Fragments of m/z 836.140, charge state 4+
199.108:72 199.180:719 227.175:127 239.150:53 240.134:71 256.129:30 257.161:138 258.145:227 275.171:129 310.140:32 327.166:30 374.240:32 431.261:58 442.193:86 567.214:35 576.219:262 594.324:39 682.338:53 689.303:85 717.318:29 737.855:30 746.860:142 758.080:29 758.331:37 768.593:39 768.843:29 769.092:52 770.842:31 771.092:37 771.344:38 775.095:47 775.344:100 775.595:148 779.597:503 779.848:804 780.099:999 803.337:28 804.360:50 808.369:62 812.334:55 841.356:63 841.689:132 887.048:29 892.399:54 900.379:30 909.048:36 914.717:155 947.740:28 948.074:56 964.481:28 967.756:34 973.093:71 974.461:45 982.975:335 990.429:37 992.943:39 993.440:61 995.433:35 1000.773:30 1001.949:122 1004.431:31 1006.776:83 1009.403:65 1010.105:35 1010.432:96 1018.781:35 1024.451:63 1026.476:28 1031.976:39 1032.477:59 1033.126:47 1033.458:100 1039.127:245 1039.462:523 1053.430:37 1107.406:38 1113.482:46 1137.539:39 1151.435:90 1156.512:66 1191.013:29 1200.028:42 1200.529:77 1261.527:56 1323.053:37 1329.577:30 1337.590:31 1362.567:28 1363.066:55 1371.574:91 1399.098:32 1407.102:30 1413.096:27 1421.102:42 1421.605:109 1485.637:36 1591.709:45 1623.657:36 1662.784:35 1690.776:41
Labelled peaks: [(275.171, "y2"), (374.240, "y3"), (431.261, "y4"), (594.324, "y5"), (964.481, "y9"), (682.338, "y13(2+)"), (746.860, "y14(2+)"), (982.975, "y18(2+)"), (1156.512, "y21(2+)"), (771.344, "y21(3+)"), (1200.028, "y22(2+)"), (1337.590, "y24(2+)"), (973.093, "y27(3+)"), (1006.776, "y28(3+)"), (1039.127, "y29(3+)"), (779.597, "y29(4+)"), (227.175, "b2"), (257.161, "y2-H2O"), (258.145, "y2-NH3"), (737.855, "y14-H2O(2+)"), (974.461, "y18-NH3(2+)"), (199.180, "a2"), (256.129, "internal PTG"), (327.166, "internal PTGA"), (442.193, "internal PTGAD"), (779.848, "y29(4+) 13C"), (780.099, "y29(4+) 13C2"), (1039.462, "y29(3+) 13C"), (1200.529, "y22(2+) 13C")]
Shortlist:
  LIPTGADFQSPPDPFIDEGARDNAANYGVQK, carrying a calcium ion in place of two protons (+37.947 Da) at an undetermined site (confidence 0.90)
From protein: NADH-ubiquinone oxidoreductase 49 kDa subunit-like protein (CTHT_0057080, G0SCG0)
Protein positions: 68-98
Taxon: Chaetomium thermophilum
Observed mass: 3340.531 Da

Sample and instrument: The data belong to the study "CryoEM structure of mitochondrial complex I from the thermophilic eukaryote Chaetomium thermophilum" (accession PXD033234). This one is from Thermochaetoides thermophila. Sample conditions: material: purified mitochondrial complex I. Protease for the digest: trypsin. The mass spectrometer used was Orbitrap Fusion Lumos, with HCD as the fragmentation method.